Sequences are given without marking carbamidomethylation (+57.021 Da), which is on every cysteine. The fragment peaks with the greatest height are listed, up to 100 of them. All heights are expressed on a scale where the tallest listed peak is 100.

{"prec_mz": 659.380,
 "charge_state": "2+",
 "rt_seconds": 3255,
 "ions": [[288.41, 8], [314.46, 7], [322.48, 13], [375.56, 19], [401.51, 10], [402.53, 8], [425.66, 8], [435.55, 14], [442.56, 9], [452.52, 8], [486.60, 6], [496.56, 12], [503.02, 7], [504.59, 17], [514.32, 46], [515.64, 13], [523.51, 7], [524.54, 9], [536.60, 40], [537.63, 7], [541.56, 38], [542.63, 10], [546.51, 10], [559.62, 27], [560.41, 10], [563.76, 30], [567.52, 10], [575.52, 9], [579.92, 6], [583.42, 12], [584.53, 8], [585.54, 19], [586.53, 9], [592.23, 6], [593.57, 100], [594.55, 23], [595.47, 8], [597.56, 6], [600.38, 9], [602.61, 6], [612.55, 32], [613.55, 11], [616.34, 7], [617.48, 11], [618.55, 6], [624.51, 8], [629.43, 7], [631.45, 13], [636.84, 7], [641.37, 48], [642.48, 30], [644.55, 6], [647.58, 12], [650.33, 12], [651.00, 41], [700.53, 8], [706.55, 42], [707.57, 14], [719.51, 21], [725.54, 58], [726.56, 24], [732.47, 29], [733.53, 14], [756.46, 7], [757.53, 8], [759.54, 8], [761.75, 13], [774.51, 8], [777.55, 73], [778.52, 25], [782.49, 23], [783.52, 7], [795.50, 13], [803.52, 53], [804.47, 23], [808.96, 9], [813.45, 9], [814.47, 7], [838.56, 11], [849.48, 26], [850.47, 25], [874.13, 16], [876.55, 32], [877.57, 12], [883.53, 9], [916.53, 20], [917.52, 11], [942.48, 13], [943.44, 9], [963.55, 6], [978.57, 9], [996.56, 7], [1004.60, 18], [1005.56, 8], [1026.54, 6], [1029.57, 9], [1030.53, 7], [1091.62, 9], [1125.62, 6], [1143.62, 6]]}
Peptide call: AEIQVAIGTLFR (prob. 0.99)
Formula: C60H100N16O17
Explained intensity: 42%
Bonds covered: 10 of 11
From protein: Cytochrome P450 (CHLRE_01g007950v5, A0A2K3E587)
Organism: Chlamydomonas reinhardtii
Order not shown by the fragments: A1-E2
Peak assignments:
- 322.48: y2
- 435.55: y3
- 536.60: y4
- 593.57: y5
- 706.55: y6
- 777.55: y7
- 876.55: y8
- 1004.60: y9
- 503.02: y9^2+
- 559.62: y10^2+
- 314.46: b3
- 541.56: b5
- 612.55: b6
- 725.54: b7
- 782.49: b8
- 883.53: b9
- 996.56: b10
- 1143.62: b11
- 759.54: y7-H2O
- 523.51: b5-H2O
- 1125.62: b11-H2O
- 537.63: y4 isotope
- 542.63: b5 isotope
- 594.55: y5 isotope
- 613.55: b6 isotope
- 726.56: b7 isotope
- 778.52: y7 isotope
- 783.52: b8 isotope
- 877.57: y8 isotope
- 1005.56: y9 isotope

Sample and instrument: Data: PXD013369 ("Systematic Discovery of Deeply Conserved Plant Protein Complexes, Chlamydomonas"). Derived from Chlamydomonas reinhardtii. Recorded for this sample: run type: fraction series; material: whole cells; fraction: 50. The digest was prepared with trypsin. Which fragmentation method? CID. Fragment tolerance: 0.5 m/z.